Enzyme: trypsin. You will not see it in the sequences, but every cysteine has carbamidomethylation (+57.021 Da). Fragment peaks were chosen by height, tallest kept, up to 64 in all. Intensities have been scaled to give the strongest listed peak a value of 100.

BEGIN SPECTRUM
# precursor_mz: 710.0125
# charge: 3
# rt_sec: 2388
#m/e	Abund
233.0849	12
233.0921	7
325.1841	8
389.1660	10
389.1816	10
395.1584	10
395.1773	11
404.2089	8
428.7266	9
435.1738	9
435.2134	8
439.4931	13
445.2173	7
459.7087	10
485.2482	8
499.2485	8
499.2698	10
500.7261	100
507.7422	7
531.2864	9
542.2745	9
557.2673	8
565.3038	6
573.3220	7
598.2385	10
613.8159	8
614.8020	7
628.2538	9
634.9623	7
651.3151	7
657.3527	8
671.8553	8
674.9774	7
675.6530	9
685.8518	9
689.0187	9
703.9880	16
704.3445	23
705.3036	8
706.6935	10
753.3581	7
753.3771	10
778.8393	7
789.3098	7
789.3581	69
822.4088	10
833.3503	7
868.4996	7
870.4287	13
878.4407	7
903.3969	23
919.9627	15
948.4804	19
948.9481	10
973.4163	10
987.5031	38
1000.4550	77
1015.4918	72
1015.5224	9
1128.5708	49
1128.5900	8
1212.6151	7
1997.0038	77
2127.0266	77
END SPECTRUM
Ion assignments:
y7+	789.36
y7++	395.18
y8+	903.40
y9+	1000.46
y9++	500.73
y10++	557.27
y11+	1212.62
y15++	870.43
y16++	919.96
y17++	948.48
y18+	1997.00
b2+	233.09
b4+	389.18
b7+	753.38
b9+	1015.49
b10+	1128.59
b9-H2O++	499.25
a9+	987.50
prec-NH3+++	704.34
internal IPN	325.18
Best hit: MTGVVQHYVIPNPEEGTEK
Chance of being right: 99%
Could also be: nothing close
Elemental formula: C93H146N24O31S | Theoretical neutral mass: 2127.0307 Da | Precursor error: -7.0 ppm | Cleavages seen: 10 of 18